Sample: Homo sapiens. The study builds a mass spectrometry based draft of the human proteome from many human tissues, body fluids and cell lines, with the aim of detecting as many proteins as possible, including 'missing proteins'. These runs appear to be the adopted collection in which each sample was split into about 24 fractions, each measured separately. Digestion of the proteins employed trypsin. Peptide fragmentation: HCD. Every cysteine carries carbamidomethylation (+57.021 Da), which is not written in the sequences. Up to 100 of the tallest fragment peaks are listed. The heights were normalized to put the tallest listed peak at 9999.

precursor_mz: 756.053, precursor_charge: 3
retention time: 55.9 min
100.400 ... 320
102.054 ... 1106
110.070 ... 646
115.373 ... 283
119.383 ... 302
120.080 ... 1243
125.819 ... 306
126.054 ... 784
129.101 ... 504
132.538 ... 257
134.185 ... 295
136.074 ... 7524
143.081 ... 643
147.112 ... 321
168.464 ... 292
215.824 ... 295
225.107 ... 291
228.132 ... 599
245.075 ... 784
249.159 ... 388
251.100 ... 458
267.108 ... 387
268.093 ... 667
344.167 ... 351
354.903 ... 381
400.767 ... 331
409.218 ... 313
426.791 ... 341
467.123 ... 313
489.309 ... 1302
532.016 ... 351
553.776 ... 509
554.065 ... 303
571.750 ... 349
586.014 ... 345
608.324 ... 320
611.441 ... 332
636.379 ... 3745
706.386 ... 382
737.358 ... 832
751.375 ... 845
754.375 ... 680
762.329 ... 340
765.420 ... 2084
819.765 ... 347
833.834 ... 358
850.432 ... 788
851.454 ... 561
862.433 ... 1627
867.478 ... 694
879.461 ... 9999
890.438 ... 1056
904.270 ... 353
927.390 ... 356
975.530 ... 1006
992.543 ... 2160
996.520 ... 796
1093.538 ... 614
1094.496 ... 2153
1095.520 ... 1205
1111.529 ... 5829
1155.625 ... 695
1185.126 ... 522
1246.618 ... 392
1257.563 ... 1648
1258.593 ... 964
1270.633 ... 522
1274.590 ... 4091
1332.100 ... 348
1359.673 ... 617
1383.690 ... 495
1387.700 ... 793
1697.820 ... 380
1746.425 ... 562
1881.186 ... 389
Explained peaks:
147.112: y1+
489.309: y4+
636.379: y5+
765.420: y6+
879.461: y7+
992.543: y8+
1270.633: y10+
754.375: b6+
1111.529: b9+
1274.590: b10+
129.101: y1-H2O+
862.433: y7-NH3+
975.530: y8-NH3+
267.108: b2-H2O+
268.093: b2-NH3+
737.358: b6-NH3+
850.432: b7-NH3+
1094.496: b9-NH3+
1257.563: b10-NH3+
143.081: a1+
228.132: int NL
245.075: int ED
102.054: immonium E
120.080: immonium F
136.074: immonium Y
Candidate sequences:
  [Acetyl]-QNLERAIEDYINEFSVRK [99%]
PTMs: acetylation on the N-terminus
Molecular formula: C99H156N28O33
Matched intensity: 69%
Protein's organism: Homo sapiens
Observed mass: 2265.137 Da
Residues the ladder does not order: Q1-A6, I7-E8, S15-R17